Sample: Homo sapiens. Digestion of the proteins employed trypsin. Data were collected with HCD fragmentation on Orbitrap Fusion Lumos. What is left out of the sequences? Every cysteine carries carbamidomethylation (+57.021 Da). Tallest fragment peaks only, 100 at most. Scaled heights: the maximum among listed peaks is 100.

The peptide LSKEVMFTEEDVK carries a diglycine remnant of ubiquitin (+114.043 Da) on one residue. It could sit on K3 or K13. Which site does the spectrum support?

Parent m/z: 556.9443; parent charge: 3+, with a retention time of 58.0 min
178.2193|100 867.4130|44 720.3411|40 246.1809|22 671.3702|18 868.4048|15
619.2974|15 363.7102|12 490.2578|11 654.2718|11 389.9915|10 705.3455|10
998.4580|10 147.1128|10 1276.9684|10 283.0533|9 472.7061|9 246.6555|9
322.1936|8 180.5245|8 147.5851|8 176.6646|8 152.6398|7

The ion evidence from y_2 at 246.1809, y_6 at 720.3411 and y_7 at 867.4130 matches a modified K3 and not a modification on K13. Position of the modification: K3. Written out: LSK[GG]EVMFTEEDVK.

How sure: 0.99
Annotation:
y_1 147.1128
y_2 246.1809
y_4 490.2578
y_5 619.2974
b_5 671.3702
y_6 720.3411
y_7 867.4130
y_8 998.4580